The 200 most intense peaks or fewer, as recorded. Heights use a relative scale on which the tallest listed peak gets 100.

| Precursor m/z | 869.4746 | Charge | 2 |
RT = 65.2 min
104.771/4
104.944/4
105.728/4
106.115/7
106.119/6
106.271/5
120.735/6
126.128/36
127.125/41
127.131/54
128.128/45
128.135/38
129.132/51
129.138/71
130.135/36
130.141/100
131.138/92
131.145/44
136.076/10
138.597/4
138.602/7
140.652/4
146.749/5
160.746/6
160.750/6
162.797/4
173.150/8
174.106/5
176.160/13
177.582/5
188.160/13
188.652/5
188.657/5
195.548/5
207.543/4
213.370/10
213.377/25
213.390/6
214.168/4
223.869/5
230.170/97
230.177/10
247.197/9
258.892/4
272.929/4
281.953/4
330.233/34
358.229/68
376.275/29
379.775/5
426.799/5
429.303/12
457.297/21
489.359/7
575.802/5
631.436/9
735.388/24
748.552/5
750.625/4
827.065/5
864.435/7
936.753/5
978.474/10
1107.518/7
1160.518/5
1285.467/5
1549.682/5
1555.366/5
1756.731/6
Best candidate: [+229.1629]-QVYDEGGEAAIK[+229.1629] 99%
Mods: a TMT 6/10/11-plex tag on the N-terminus and a TMT 6/10/11-plex tag on K12
Elemental formula: C71[13C]8H126N16[15N]2O25
Calculated mass: 1736.9351 Da
Error: -0.2 ppm
Share of listed intensity explained: 77%
Bonds covered: 8 of 11
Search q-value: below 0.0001
Source protein: DnaJ-like-2, isoform A (Droj2, Q9VFV9)
Protein positions: 62-73
Organism: Drosophila melanogaster
Order taken from the database: Y3-D4
Fragment assignments: 376.28 = y1 | 489.36 = y2 | 631.44 = y4 | 358.23 = b1 | 457.30 = b2 | 735.39 = b4 | 864.44 = b5 | 978.47 = b7 | 1107.52 = b8 | 330.23 = a1 | 429.30 = a2 | 136.08 = imm(Y) | 230.17 = whole tag | 126.13 = reporter | 127.13 = reporter | 127.13 = reporter | 128.13 = reporter | 128.14 = reporter | 129.13 = reporter | 129.14 = reporter | 130.14 = reporter | 130.14 = reporter | 131.14 = reporter | 131.15 = reporter

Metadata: This one is from Drosophila melanogaster. Experimental condition: material: whole embryos; time: 3-5 h after egg laying (post-MZT); extract: iPOND streptavidin pull-down of EdU-labelled nascent chromatin; multiplexed conditions: EdU pulse and thymidine chase replicates. Peptides were produced with trypsin as the protease. Peptides were fragmented with HCD.